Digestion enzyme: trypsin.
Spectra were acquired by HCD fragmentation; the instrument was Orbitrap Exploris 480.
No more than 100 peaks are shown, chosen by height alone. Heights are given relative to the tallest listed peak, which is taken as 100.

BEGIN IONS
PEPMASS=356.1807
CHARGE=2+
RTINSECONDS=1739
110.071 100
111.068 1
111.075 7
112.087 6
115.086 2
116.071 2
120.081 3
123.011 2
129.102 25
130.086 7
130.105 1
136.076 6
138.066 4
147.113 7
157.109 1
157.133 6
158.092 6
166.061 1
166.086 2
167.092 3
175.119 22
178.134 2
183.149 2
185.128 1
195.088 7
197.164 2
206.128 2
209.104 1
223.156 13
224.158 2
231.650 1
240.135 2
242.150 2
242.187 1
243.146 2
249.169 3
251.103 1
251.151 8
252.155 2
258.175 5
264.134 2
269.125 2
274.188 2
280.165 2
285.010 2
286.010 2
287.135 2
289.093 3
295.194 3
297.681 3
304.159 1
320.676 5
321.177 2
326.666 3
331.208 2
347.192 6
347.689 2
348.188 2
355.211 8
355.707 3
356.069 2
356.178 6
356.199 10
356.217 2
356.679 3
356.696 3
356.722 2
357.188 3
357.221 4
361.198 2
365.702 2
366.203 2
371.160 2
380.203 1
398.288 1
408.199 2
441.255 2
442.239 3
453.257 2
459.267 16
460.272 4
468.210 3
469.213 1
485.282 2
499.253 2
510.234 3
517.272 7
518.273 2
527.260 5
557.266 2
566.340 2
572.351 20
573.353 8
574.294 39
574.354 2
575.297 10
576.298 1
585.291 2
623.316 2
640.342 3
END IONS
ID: HGGGVER (0.90)
Mods: none; Elemental formula: C28H46N12O10; Calculated mass: 710.3460 Da; Precursor mass error: +1.2 ppm; Explained intensity: 45%; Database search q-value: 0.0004; Measured neutral mass: 710.347 Da; Peptide ends: one end was not made by the enzyme
Assigned peaks:
* 175.119 = y1
* 304.159 = y2
* 517.272 = y5
* 574.294 = y6
* 195.088 = b2
* 408.199 = b5
* 269.125 = b6(2+)
* 157.109 = y1-18
* 158.092 = y1-17
* 287.135 = y2-17
* 442.239 = y4-18
* 557.266 = y6-17
* 167.092 = a2
* 380.203 = a5
* 356.178 = precursor(2+)
* 110.071 = immonium H
* 112.087 = immonium R-17
* 111.075 = immonium H 13C
* 356.679 = precursor(2+) 13C
* 518.273 = y5 13C
* 575.297 = y6 13C
* 576.298 = y6 13C2